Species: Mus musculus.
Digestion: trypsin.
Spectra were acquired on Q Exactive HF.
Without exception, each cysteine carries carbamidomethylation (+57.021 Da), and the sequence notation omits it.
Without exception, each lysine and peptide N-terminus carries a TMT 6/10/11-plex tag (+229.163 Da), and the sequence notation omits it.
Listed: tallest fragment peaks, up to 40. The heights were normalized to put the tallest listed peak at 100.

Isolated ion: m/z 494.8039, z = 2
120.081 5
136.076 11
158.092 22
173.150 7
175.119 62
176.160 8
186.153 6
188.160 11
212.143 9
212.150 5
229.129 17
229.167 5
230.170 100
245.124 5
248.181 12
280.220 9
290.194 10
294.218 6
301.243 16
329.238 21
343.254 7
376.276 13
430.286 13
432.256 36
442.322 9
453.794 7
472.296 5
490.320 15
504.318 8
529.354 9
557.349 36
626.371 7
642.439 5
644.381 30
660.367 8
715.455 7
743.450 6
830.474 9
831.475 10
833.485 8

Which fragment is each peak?
175.119 is y1, 432.256 is y4, 660.367 is y6, 329.238 is b1, 442.322 is b2, 557.349 is b3, 644.381 is b4, 743.450 is b5, 158.092 is y1-17, 229.129 is y2-17, 626.371 is b4-18, 301.243 is a1, 529.354 is a3, 715.455 is a5, 230.170 is tag ion

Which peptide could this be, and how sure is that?
1. VLDSVAR, probability 0.99

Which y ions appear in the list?
y1, y4 and y6.